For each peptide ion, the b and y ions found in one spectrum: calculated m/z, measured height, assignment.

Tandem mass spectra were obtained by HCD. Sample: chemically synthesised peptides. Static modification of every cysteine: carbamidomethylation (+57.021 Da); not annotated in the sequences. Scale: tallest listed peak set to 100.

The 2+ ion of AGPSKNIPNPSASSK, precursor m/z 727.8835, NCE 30
147.1128 ... 6 <y1>
226.1186 ... 4 <b3>
234.1448 ... 9 <y2>
313.1506 ... 8 <b4>
321.1768 ... 15 <y3>
392.2140 ... 7 <y4>
441.2456 ... 10 <b5>
479.2460 ... 2 <y5>
532.2802 ... 2 <b11 2+>
555.2885 ... 11 <b6>
571.8118 ... 7 <y11 2+>
576.2988 ... 34 <y6>
611.3148 ... 3 <b13 2+>
663.8542 ... 44 <y13 2+>
668.3726 ... 46 <b7>
690.3417 ... 5 <y7>
692.3650 ... 21 <y14 2+>
787.3945 ... 100 <y8>
879.4683 ... 16 <b9>
900.4785 ... 18 <y9>
1014.5214 ... 39 <y10>
1063.5531 ... 3 <b11>
1134.5902 ... 6 <b12>
1142.6165 ... 8 <y11>
1221.6222 ... 5 <b13>
1229.6484 ... 5 <y12>
1308.6543 ... 2 <b14>
1326.7012 ... 1 <y13>

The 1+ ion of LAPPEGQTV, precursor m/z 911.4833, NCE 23
630.3093 ... 2 <y6>
693.3566 ... 4 <b7>
727.3621 ... 100 <y7>
794.4043 ... 3 <b8>

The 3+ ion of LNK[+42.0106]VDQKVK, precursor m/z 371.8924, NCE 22
147.1128 ... 11 <y1>
228.1343 ... 8 <b2>
246.1812 ... 5 <y2>
251.6710 ... 13 <y4 2+>
309.1845 ... 2 <y5 2+>
358.7187 ... 7 <y6 2+>
398.2398 ... 11 <b3>
443.7715 ... 44 <y7 2+>
497.3082 ... 2 <b4>
500.7929 ... 100 <y8 2+>
502.3347 ... 6 <y4>
612.3351 ... 6 <b5>
617.3617 ... 15 <y5>
716.4301 ... 10 <y6>

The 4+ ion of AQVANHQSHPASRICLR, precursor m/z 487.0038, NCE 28
175.1190 ... 3 <y1>
200.1030 ... 33 <b2>
299.1714 ... 5 <b3>
324.8518 ... 4 <y8 3+>
486.7740 ... 47 <y8 2+>
487.9212 ... 20 <y12 3+>
525.9355 ... 20 <y13 3+>
549.6146 ... 50 <y14 3+>
553.2707 ... 4 <b15 3+>
555.3035 ... 5 <y9 2+>
582.6374 ... 100 <y15 3+>
598.8195 ... 17 <y10 2+>
625.3236 ... 3 <y16 3+>
662.8488 ... 17 <y11 2+>
731.3782 ... 8 <y12 2+>
788.3997 ... 5 <y13 2+>
829.4024 ... 2 <b15 2+>

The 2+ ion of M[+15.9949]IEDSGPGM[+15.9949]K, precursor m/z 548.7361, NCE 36
147.1128 ... 16 <y1>
261.1267 ... 53 <b2>
294.1482 ... 16 <y2>
351.1697 ... 8 <y3>
390.1693 ... 23 <b3>
448.2224 ... 66 <y4>
475.2184 ... 2 <y9 2+>
505.2439 ... 39 <y5>
592.2759 ... 55 <y6>
707.3029 ... 52 <y7>
803.3240 ... 3 <b8>
836.3455 ... 100 <y8>
949.4295 ... 16 <y9>

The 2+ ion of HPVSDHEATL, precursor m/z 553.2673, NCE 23
132.1019 ... 2 <y1>
233.1496 ... 20 <y2>
235.1190 ... 24 <b2>
304.1867 ... 5 <y3>
337.1562 ... 4 <b6 2+>
401.6776 ... 39 <b7 2+>
433.2293 ... 3 <y4>
437.1961 ... 90 <b8 2+>
484.7378 ... 54 <y9 2+>
487.7200 ... 100 <b9 2+>
536.2463 ... 6 <b5>
570.2882 ... 3 <y5>
673.3052 ... 8 <b6>
772.3472 ... 4 <y7>
802.3478 ... 10 <b7>
871.4156 ... 13 <y8>
873.3849 ... 13 <b8>
968.4683 ... 29 <y9>

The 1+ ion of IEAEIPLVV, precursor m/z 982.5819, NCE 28
217.1547 ... 10 <y2>
243.1339 ... 11 <b2>
314.1711 ... 19 <b3>
330.2387 ... 2 <y3>
427.2915 ... 100 <y4>
443.2137 ... 64 <b4>
540.3755 ... 7 <y5>
556.2977 ... 19 <b5>
653.3505 ... 11 <b6>
766.4345 ... 6 <b7>
865.5029 ... 10 <b8>

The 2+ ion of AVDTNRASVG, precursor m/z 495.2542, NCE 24
171.1128 ... 54 <b2>
175.1077 ... 18 <y2>
262.1397 ... 3 <y3>
286.1397 ... 11 <b3>
333.1768 ... 1 <y4>
364.6879 ... 2 <b7 2+>
387.1874 ... 3 <b4>
408.2039 ... 15 <b8 2+>
410.2014 ... 3 <y8 2+>
457.7382 ... 8 <b9 2+>
459.7356 ... 5 <y9 2+>
489.2780 ... 3 <y5>
603.3209 ... 8 <y6>
657.3315 ... 4 <b6>
704.3686 ... 17 <y7>
728.3686 ... 6 <b7>
815.4006 ... 30 <b8>
819.3955 ... 100 <y8>
918.4639 ... 1 <y9>

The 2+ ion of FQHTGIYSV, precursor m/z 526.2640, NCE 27
118.0863 ... 28 <y1>
205.1183 ... 100 <y2>
276.1343 ... 4 <b2>
342.6768 ... 2 <b6 2+>
368.1816 ... 14 <y3>
413.1932 ... 9 <b3>
424.2085 ... 4 <b7 2+>
467.7245 ... 14 <b8 2+>
514.2408 ... 7 <b4>
571.2623 ... 10 <b5>
639.3348 ... 2 <y6>
684.3464 ... 60 <b6>
776.3937 ... 4 <y7>
847.4097 ... 60 <b7>
934.4418 ... 23 <b8>

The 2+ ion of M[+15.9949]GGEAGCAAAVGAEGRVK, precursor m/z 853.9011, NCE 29
147.1128 ... 5 <y1>
205.0641 ... 19 <b2>
246.1812 ... 4 <y2>
262.0856 ... 13 <b3>
391.1282 ... 25 <b4>
459.3038 ... 30 <y4>
462.1653 ... 20 <b5>
519.1868 ... 4 <b6>
588.3464 ... 18 <y5>
594.8113 ... 3 <y12 2+>
623.3221 ... 8 <y13 2+>
658.8406 ... 11 <y14 2+>
659.3835 ... 14 <y6>
679.2174 ... 7 <b7>
716.4050 ... 100 <y7>
731.3141 ... 4 <b16 2+>
750.2545 ... 11 <b8>
751.8726 ... 20 <y16 2+>
780.3834 ... 12 <y17 2+>
780.8483 ... 10 <b17 2+>
815.4734 ... 51 <y8>
821.2916 ... 9 <b9>
886.5105 ... 58 <y9>
892.3287 ... 12 <b10>
957.5476 ... 54 <y10>
991.3972 ... 15 <b11>
1028.5847 ... 45 <y11>
1119.4558 ... 4 <b13>
1188.6154 ... 29 <y12>
1245.6368 ... 74 <y13>
1248.4983 ... 3 <b14>
1316.6740 ... 37 <y14>
1445.7166 ... 5 <y15>

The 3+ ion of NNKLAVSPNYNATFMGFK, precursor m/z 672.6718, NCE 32
147.1128 ... 55 <y1>
229.0931 ... 19 <b2>
294.1812 ... 27 <y2>
351.2027 ... 67 <y3>
357.1881 ... 18 <b3>
412.7349 ... 8 <b8 2+>
470.2722 ... 37 <b4>
482.2432 ... 49 <y4>
541.3093 ... 45 <b5>
551.2880 ... 13 <b10 2+>
629.3116 ... 51 <y5>
640.3777 ... 62 <b6>
645.3028 ... 52 <y11 2+>
688.8188 ... 13 <y12 2+>
727.4097 ... 57 <b7>
730.3593 ... 77 <y6>
801.3964 ... 93 <y7>
894.4611 ... 29 <y16 2+>
915.4393 ... 100 <y8>
938.5054 ... 34 <b9>
1078.5027 ... 41 <y9>
1192.5455 ... 23 <y10>
1289.5983 ... 14 <y11>
1376.6304 ... 7 <y12>

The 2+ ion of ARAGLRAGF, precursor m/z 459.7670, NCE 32
166.0863 ... 37 <y1>
223.1077 ... 25 <y2>
228.1455 ... 13 <b2>
294.1448 ... 5 <y3>
313.1983 ... 22 <b6 2+>
348.7168 ... 5 <b7 2+>
377.2275 ... 9 <b8 2+>
424.2485 ... 10 <y8 2+>
450.2459 ... 5 <y4>
469.2881 ... 10 <b5>
563.3300 ... 4 <y5>
620.3515 ... 30 <y6>
691.3886 ... 100 <y7>